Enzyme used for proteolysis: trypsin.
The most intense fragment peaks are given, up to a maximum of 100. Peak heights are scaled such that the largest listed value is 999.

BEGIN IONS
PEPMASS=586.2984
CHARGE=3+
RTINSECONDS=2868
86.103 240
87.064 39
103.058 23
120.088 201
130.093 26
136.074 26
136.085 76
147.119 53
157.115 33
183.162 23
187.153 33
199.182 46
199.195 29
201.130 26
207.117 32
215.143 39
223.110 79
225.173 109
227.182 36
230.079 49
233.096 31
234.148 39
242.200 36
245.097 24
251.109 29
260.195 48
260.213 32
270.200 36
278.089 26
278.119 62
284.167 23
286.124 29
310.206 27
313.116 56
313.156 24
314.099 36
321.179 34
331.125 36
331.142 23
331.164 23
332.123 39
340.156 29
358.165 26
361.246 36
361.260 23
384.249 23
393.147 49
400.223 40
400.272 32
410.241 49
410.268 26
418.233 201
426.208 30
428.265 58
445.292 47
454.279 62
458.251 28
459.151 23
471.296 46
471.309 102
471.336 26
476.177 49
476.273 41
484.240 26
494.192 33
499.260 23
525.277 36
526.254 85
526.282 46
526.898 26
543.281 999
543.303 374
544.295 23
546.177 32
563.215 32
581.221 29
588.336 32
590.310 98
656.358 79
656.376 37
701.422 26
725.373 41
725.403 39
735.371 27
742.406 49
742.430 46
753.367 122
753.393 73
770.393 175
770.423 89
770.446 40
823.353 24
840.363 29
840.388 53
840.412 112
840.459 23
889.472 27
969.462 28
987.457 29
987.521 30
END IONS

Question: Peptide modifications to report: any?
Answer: No, nothing to report.

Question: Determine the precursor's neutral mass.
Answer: 1755.873 Da. Working: subtract the proton mass 1.00728 from the m/z, then multiply by 3.

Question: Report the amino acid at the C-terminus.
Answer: K (lysine).

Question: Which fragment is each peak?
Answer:
mz,ion
260.195,y2+
361.246,y3+
476.273,y4+
590.310,y5+
753.367,y6+
840.412,y7+
987.457,y8+
270.200,b2+
428.265,b4+
543.281,b5+
656.376,b6+
770.423,b7+
458.251,y4-H2O+
735.371,y6-H2O+
823.353,y7-NH3+
969.462,y8-H2O+
410.241,b4-H2O+
525.277,b5-H2O+
526.254,b5-NH3+
753.393,b7-NH3+
987.521,b9-NH3+
242.200,a2+
400.272,a4+
742.430,a7+
313.116,internal NDT-H2O
331.125,internal NDT
393.147,internal YND
494.192,internal YNDT
136.074,Imm-Y

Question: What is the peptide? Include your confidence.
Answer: RIGTDINFSYNDTIK (prob. 0.99)
Apparently also in the isolation window: ILEDLGIPSSK (2+), giving y2+ 234.148, y3+ 321.179, y4+ 418.233, y6+ 588.336, y7+ 701.422